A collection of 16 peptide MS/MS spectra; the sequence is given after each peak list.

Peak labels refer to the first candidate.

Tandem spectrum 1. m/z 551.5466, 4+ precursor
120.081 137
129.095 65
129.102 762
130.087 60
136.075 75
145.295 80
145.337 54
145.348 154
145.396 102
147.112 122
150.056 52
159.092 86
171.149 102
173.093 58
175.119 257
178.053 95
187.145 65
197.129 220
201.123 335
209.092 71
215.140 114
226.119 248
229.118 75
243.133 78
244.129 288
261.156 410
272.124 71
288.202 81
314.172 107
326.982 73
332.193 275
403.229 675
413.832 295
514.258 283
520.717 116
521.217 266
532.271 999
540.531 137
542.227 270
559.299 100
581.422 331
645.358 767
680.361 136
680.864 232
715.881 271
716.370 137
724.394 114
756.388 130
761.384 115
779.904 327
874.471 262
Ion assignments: y1 +R = 175.12 | y2 +I = 288.20 | y3 +D = 403.23 | y4 +E = 532.27 | y5 +L = 645.36 | b2 +IS = 201.12 | y4-H2O = 514.26 | y5-H2O++ = 314.17 | y6-NH3 = 756.39 | y13-H2O++ = 779.90 | F immonium = 120.08
Putative peptide: ISLDTPDFTDIVLQLEDIR (0.90)
Modified residues: none; Precursor mass error: +6.9 ppm; Share of listed intensity explained: 38%; Stretches of unproven order: I1-S2, L3-Q14

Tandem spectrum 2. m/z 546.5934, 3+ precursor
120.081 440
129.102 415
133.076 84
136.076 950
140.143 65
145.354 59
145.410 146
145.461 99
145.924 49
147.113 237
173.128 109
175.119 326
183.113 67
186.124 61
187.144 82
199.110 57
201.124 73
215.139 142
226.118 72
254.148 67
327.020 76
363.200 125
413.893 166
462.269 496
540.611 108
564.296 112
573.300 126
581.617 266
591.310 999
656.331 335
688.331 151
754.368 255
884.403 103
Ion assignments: y1 +R = 175.12 | y3 +ST = 363.20 | y4 +V = 462.27 | y5 +E = 591.31 | y6 +Y = 754.37 | b2 +GK = 186.12 | b8 = 884.40 | y5-H2O = 573.30 | F immonium = 120.08 | Y immonium = 136.08
Putative peptide: GKVM(ox)ASM(ox)FYEVSTR (0.90)
Modified residues: oxidation on M4 and oxidation on M7; Precursor mass error: -0.3 ppm; Share of listed intensity explained: 56%; Stretches of unproven order: G1-K2, V3-F8, S12-T13

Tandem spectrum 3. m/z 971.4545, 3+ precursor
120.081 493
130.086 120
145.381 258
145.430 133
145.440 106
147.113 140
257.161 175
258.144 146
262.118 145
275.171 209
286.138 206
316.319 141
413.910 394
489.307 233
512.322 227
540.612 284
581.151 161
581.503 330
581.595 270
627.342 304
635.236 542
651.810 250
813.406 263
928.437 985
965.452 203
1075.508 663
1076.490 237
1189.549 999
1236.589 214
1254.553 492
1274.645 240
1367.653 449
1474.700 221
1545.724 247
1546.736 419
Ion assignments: y1 +K = 147.11 | y2 +Q = 275.17 | y4 +TI = 489.31 | y11 = 1254.55 | y12 +L = 1367.65 | b4 = 512.32 | b5 +D = 627.34 | b7 +GE = 813.41 | b8 +D = 928.44 | b9 +F = 1075.51 | b10 +N = 1189.55 | b11++ +L = 651.81 | b13 +GD = 1474.70 | b14 +A = 1545.72 | y1-NH3 = 130.09 | y2-H2O = 257.16 | y2-NH3 = 258.14 | y15-CH4SO = 1546.74 | p-H2O+++ = 965.45 | internal-FN = 262.12 | internal-LGD = 286.14 | F immonium = 120.08
Putative peptide: RLLEDGEDFNLGDALDSSNSM(ox)QTIQK (0.99)
Modified residues: oxidation on M21; Precursor mass error: -3.0 ppm; Share of listed intensity explained: 70%; Stretches of unproven order: R1-E4, G6-E7, G12-D13, D16-Q22, T23-I24

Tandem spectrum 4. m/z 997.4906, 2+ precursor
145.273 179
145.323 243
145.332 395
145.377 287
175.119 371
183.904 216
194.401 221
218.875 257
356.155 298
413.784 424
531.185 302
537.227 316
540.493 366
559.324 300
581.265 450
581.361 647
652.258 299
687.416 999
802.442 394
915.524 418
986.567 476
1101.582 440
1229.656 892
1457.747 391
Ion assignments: y1 +R = 175.12 | y5 = 559.32 | y6 +K = 687.42 | y7 +D = 802.44 | y8 +I = 915.52 | y9 +A = 986.57 | y10 +D = 1101.58 | y11 +Q = 1229.66 | y13 +DI = 1457.75 | b5 = 537.23 | b6 +D = 652.26 | b4-H2O = 356.16
Putative peptide: TGSQYDIQDAIDKGLVDR (0.99)
Modified residues: none; Precursor mass error: -4.3 ppm; Share of listed intensity explained: 58%; Stretches of unproven order: T1-Y5, G14-D17

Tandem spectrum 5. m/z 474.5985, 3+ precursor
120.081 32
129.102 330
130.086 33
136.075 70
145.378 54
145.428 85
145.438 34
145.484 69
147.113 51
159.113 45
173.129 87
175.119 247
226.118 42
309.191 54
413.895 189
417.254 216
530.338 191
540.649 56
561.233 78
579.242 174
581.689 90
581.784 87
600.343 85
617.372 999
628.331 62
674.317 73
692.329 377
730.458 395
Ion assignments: y1 +R = 175.12 | y3 +NK = 417.25 | y4 +L = 530.34 | y5 +S = 617.37 | y5++ = 309.19 | y6 +I = 730.46 | b5 = 579.24 | b6 +I = 692.33 | y5-NH3 = 600.34 | b5-H2O = 561.23 | b6-CH4SO = 628.33 | b6-H2O = 674.32
Putative peptide: KEM(ox)SSIISLNKR (0.99)
Modified residues: oxidation on M3; Precursor mass error: +2.0 ppm; Share of listed intensity explained: 69%; Stretches of unproven order: K1-S5, N10-K11

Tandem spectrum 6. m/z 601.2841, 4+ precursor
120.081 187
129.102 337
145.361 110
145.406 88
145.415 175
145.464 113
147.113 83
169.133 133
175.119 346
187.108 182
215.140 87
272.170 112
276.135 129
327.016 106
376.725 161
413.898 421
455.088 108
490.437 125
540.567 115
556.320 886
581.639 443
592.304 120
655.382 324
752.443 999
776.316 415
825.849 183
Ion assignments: y1 +R = 175.12 | y2 +P = 272.17 | y5 +GNI = 556.32 | y6 +V = 655.38 | y7 +P = 752.44 | y7++ = 376.73 | b2 +FQ = 276.14 | b12++ = 776.32 | b13++ +V = 825.85 | F immonium = 120.08
Putative peptide: FQEM(ox)KM(ox)QEHSDQVPVGNIPR (0.90)
Modified residues: oxidation on M4 and oxidation on M6; Precursor mass error: -3.4 ppm; Share of listed intensity explained: 58%; Stretches of unproven order: F1-Q2, E3-Q12, G16-I18

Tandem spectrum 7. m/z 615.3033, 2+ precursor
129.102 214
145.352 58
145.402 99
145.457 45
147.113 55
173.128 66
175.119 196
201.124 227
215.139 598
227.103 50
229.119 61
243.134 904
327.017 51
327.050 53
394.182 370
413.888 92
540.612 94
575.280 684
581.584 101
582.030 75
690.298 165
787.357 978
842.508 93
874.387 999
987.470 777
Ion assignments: y1 +R = 175.12 | y5 = 575.28 | y6 +D = 690.30 | y7 +P = 787.36 | y7++ = 394.18 | y8 +S = 874.39 | y9 +I = 987.47 | b2 +LE = 243.13 | a2 = 215.14 | internal-IS-CO = 173.13 | internal-IS = 201.12 | internal-PE = 227.10
Putative peptide: LEISPDSSPER (0.99)
Modified residues: none; Precursor mass error: -1.2 ppm; Share of listed intensity explained: 85%; Stretches of unproven order: L1-E2, S7-E10

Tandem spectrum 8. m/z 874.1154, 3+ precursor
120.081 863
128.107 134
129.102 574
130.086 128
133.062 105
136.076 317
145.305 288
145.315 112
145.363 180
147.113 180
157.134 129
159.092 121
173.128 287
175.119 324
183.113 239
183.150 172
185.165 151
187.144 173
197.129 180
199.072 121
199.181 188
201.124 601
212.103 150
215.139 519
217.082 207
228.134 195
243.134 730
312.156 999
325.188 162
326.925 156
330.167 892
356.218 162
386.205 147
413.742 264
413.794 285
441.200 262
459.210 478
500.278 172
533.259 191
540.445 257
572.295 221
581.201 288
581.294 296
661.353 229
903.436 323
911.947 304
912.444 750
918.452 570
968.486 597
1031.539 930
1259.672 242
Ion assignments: y1 +K = 147.11 | y4 +EQE = 533.26 | y5 +K = 661.35 | y7 +QE = 918.45 | y8 +L = 1031.54 | y15++ = 911.95 | y16++ +I = 968.49 | b2 +IS = 201.12 | b3 +E = 330.17 | b5 +LE = 572.30 | y1-H2O = 129.10 | y1-NH3 = 130.09 | y3-H2O = 386.21 | y15-NH3++ = 903.44 | b2-H2O = 183.11 | b3-H2O = 312.16 | a2 = 173.13 | internal-SE-H2O = 199.07 | internal-EL-CO = 215.14 | internal-SE = 217.08 | internal-IN = 228.13 | internal-EL = 243.13 | internal-LEI = 356.22 | internal-SELE = 459.21 | F immonium = 120.08
Putative peptide: ISELEIINSSFENILQEKEQEK (0.90)
Modified residues: none; Precursor mass error: -1.4 ppm; Share of listed intensity explained: 65%; Stretches of unproven order: I1-S2, L4-E5, N8-I14, Q16-E17, E19-E21

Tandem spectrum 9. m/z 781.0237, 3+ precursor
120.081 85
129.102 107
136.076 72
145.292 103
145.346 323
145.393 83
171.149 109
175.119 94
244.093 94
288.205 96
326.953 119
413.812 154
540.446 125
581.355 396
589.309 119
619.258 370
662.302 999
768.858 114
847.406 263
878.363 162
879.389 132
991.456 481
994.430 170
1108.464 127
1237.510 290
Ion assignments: y6 = 662.30 | y8 +TD = 878.36 | y9 +L = 991.46 | b5 = 589.31 | b7 +EE = 847.41 | b8 +M(ox) = 994.43 | b9 +N = 1108.46 | b10 +E = 1237.51 | b10++ = 619.26 | y1-H2O = 129.10 | internal-NE = 244.09 | F immonium = 120.08
Putative peptide: RGLFDEEM(ox)NEILTDPSDDTK (0.90)
Modified residues: oxidation on M8; Precursor mass error: +2.8 ppm; Share of listed intensity explained: 63%; Stretches of unproven order: R1-D5, T13-D14, P15-K20

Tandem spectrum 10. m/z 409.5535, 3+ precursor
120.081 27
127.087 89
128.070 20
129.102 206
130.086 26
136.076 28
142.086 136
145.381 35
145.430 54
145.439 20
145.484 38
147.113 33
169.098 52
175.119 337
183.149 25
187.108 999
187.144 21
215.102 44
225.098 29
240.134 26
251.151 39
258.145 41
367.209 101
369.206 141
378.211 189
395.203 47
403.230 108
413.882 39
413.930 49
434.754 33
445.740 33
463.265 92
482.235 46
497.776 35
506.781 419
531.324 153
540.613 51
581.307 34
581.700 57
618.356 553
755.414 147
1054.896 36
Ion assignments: y1 +R = 175.12 | y3 +LD = 403.23 | y4 +K = 531.32 | y5 +S = 618.36 | y6 +H = 755.41 | y6++ = 378.21 | y7++ +L = 434.75 | y8++ +G = 463.27 | y9++ +S = 506.78 | b2 +DV = 215.10 | y6-H2O++ = 369.21 | y9-H2O++ = 497.78 | a2 = 187.11 | internal-HS = 225.10 | internal-SGL-H2O = 240.13 | internal-LH = 251.15 | internal-SGL = 258.15 | internal-SGLH = 395.20
Putative peptide: DVSGLHSKLDR (0.99)
Modified residues: none; Precursor mass error: -2.3 ppm; Share of listed intensity explained: 73%; Stretches of unproven order: D1-V2, L9-D10

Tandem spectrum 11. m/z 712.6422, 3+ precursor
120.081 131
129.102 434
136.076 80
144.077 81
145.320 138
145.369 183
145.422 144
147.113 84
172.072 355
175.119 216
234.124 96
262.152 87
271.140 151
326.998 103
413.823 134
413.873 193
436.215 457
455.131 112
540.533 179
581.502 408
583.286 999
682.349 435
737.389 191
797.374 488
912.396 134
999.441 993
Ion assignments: y1 +R = 175.12 | y2 +S = 262.15 | y4 +SS = 436.22 | y5 +F = 583.29 | y6 +V = 682.35 | y7 +D = 797.37 | y8 +D = 912.40 | y9 +S = 999.44 | b2 +NG = 172.07 | b3 +V = 271.14 | a2 = 144.08 | F immonium = 120.08
Putative peptide: NGVGTSSSM(ox)GSGVSDDVFSSSR (0.90)
Modified residues: oxidation on M9; Precursor mass error: -1.2 ppm; Share of listed intensity explained: 65%; Stretches of unproven order: N1-G2, G4-V13

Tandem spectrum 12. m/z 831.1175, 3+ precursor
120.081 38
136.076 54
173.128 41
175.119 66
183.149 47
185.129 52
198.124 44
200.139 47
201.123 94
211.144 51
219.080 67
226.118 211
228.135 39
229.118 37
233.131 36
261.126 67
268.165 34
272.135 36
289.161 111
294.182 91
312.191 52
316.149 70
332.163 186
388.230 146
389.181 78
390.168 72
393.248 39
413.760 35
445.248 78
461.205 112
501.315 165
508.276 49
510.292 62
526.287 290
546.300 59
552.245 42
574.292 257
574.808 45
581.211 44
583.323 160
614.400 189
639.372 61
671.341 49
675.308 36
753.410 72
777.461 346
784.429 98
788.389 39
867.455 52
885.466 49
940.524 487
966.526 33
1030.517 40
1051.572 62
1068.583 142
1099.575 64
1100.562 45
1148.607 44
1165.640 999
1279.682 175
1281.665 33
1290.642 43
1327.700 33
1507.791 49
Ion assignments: y1 +R = 175.12 | y2 +N = 289.16 | y3 +V = 388.23 | y4 +L = 501.32 | y5 +L = 614.40 | y6 +Y = 777.46 | y7 +Y = 940.52 | y8 +Q = 1068.58 | y9 +P = 1165.64 | y9++ = 583.32 | y10 +N = 1279.68 | y12 +DL = 1507.79 | b2 +IA = 185.13 | b3 +M(ox) = 332.16 | b4 +L = 445.25 | b5 +E = 574.29 | b6 +P = 671.34 | b7 +L = 784.43 | b8 +T = 885.47 | b10 +VD = 1099.58 | y2-NH3 = 272.14 | y8-NH3++ = 526.29 | y9-NH3 = 1148.61 | y9-NH3++ = 574.81 | b3-CH4SO = 268.17 | b5-CH4SO = 510.29 | b8-H2O = 867.46 | b9-H2O = 966.53 | a5 = 546.30 | internal-TV-CO = 173.13 | internal-PL-CO = 183.15 | internal-PQ-CO = 198.12 | internal-LN-CO = 200.14 | internal-TV = 201.12 | internal-PL = 211.14 | internal-AM(ox) = 219.08 | internal-PQ = 226.12 | internal-LN = 228.14 | internal-DL = 229.12 | internal-M(ox)L-CO = 233.13 | internal-M(ox)L = 261.13 | internal-PLT-H2O = 294.18 | internal-PLT = 312.19 | internal-TVD = 316.15 | internal-PQY = 389.18 | internal-M(ox)LE = 390.17 | internal-AM(ox)LE = 461.21 | internal-PQYY = 552.25 | internal-PLTVDL = 639.37 | Y immonium = 136.08
Putative peptide: IAM(ox)LEPLTVDLNPQYYLLVNR (0.99)
Modified residues: oxidation on M3; Precursor mass error: +4.6 ppm; Share of listed intensity explained: 91%; Stretches of unproven order: I1-A2

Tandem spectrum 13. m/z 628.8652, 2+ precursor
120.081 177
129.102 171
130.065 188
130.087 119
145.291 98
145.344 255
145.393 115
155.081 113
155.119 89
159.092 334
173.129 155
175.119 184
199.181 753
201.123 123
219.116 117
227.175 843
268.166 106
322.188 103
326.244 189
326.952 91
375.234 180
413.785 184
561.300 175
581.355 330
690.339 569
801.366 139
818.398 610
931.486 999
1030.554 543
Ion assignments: y1 +R = 175.12 | y3 +SI = 375.23 | y5 +AD = 561.30 | y6 +E = 690.34 | y7 +Q = 818.40 | y8 +L = 931.49 | y9 +V = 1030.55 | b2 +LL = 227.18 | b3 +V = 326.24 | y7-NH3 = 801.37 | a2 = 199.18 | internal-SI-CO = 173.13 | internal-SI = 201.12
Putative peptide: LLVLQEADSIR (0.99)
Modified residues: none; Precursor mass error: +1.8 ppm; Share of listed intensity explained: 68%; Stretches of unproven order: A7-D8, S9-I10

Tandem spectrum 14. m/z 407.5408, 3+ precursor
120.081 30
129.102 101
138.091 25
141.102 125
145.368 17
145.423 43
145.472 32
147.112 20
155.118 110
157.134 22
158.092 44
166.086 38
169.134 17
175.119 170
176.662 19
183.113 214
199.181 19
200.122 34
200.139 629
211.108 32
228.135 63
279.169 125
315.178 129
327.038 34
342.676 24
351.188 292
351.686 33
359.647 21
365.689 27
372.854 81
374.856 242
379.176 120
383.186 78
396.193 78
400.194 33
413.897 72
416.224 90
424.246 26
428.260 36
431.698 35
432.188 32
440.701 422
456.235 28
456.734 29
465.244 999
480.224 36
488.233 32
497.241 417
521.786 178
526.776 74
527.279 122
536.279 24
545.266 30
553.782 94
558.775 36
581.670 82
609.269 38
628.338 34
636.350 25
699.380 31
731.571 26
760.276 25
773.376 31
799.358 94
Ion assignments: y1 +R = 175.12 | y3 +GM(ox) = 379.18 | y4 +T = 480.22 | y5 +E = 609.27 | y6++ +R = 383.19 | y7++ +D = 440.70 | y8++ +I = 497.24 | y9++ +L = 553.78 | b2 +NL = 228.14 | y1-NH3 = 158.09 | y3-CH4SO = 315.18 | y4-CH4SO = 416.22 | y6-CH4SO++ = 351.19 | y7-H2O++ = 431.70 | y7-NH3++ = 432.19 | y8-CH4SO++ = 465.24 | y8-H2O++ = 488.23 | y9-CH4SO++ = 521.79 | y9-NH3++ = 545.27 | b2-NH3 = 211.11 | a2 = 200.14
Putative peptide: NLIDRETGM(ox)R (0.99)
Modified residues: oxidation on M9; Precursor mass error: +2.2 ppm; Share of listed intensity explained: 63%; Stretches of unproven order: G8-M9

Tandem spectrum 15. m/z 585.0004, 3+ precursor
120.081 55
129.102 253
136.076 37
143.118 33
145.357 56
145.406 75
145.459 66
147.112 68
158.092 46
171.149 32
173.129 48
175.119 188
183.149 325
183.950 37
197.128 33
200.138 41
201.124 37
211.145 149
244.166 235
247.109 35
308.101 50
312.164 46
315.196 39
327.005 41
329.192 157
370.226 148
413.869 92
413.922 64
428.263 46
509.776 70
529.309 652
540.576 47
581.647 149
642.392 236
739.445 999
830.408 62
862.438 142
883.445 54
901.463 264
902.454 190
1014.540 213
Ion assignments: y1 +R = 175.12 | y3 +PG = 329.19 | y4 +V = 428.26 | y5 +T = 529.31 | y6 +I = 642.39 | y7 +P = 739.45 | y7++ = 370.23 | b8 = 901.46 | b9 +I = 1014.54 | y1-NH3 = 158.09 | y3-NH3 = 312.16 | b8-H2O = 883.45 | internal-TV-CO = 173.13 | internal-IP-CO = 183.15 | internal-VP = 197.13 | internal-TV = 201.12 | internal-IP = 211.15
Putative peptide: IKKEEDSAIPITVPGR (0.90)
Modified residues: none; Precursor mass error: +0.7 ppm; Share of listed intensity explained: 65%; Stretches of unproven order: I1-A8, P14-G15

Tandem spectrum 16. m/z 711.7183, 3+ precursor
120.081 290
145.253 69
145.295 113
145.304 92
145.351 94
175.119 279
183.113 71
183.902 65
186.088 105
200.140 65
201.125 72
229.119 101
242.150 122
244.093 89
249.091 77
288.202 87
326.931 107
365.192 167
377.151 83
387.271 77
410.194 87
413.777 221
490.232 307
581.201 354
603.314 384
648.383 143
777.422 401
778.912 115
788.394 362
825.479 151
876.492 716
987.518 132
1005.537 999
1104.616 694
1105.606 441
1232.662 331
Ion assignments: y1 +R = 175.12 | y2 +L = 288.20 | y3 +V = 387.27 | y5 +NF = 648.38 | y6 +E = 777.42 | y7 +V = 876.49 | y8 +E = 1005.54 | y9 +V = 1104.62 | y10 +Q = 1232.66 | b2 +TM(ox) = 249.09 | b3 +Q = 377.15 | b4 +L = 490.23 | b5 +L = 603.31 | b7 +GQ = 788.39 | y8-H2O = 987.52 | internal-GQ = 186.09 | internal-VE-CO = 201.13 | internal-VE = 229.12 | internal-QL = 242.15 | internal-EN = 244.09 | F immonium = 120.08
Putative peptide: TM(ox)QLLGQLQVEVENFVLR (0.99)
Modified residues: oxidation on M2; Precursor mass error: +1.4 ppm; Share of listed intensity explained: 73%; Stretches of unproven order: T1-M2, G6-Q7, N14-F15

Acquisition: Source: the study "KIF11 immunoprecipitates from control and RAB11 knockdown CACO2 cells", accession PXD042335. The sample under study is from Homo sapiens. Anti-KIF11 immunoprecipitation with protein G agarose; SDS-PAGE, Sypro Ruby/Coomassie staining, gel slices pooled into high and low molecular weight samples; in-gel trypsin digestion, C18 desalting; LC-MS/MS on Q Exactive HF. Experimental condition: strain: Caco2; material: cell lysate immunoprecipitate; genotype: RAB11 knockdown; treatment: anti-KIF11 immunoprecipitation. Peptides were generated by digestion with trypsin. The spectra come from Q Exactive HF, and fragmentation was by HCD.